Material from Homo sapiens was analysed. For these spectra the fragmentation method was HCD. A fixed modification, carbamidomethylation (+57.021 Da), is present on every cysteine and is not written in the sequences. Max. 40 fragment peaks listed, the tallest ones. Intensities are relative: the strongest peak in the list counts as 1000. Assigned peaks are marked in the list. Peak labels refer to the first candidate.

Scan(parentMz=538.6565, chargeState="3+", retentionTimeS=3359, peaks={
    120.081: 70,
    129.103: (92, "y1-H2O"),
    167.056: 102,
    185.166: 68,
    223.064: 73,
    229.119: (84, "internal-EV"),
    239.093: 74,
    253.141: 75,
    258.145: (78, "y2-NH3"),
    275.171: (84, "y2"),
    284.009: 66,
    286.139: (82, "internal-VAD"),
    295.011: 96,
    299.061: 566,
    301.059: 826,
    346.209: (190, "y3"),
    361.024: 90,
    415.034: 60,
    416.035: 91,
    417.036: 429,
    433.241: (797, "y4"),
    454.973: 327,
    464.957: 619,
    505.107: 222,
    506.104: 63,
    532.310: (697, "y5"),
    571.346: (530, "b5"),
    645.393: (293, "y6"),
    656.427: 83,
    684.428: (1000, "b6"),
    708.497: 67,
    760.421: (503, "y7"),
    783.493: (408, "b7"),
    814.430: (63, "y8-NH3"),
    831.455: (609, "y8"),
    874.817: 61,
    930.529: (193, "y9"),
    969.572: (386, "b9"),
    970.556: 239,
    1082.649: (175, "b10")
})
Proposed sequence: KTLEVLVADLVSAQK
Est. probability: 99%
Next best: -
Mods: none
Elemental formula: C72H128N18O23
Monoisotopic mass: 1612.9400 Da
Intensity explained: 59%
Bonds covered: 9 of 14